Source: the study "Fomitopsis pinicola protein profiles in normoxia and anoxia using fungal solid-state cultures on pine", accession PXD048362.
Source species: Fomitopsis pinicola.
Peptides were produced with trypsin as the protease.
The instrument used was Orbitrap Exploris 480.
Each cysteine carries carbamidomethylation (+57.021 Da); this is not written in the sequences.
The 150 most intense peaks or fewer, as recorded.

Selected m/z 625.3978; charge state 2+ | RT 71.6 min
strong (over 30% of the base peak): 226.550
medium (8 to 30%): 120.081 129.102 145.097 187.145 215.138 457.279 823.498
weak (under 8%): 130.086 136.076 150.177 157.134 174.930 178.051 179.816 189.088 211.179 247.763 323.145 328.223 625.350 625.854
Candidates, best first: {"TIIVPVAVPGVGK": 0.90}
Calculated mass: 1248.7806 Da
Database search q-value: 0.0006
Precursor neutral mass: 1248.781 Da
Matched peaks: y1-H2O = 129.102, y1-NH3 = 130.086, a2 = 187.145, b2 = 215.138, b3 = 328.223, y5 = 457.279, y9 = 823.498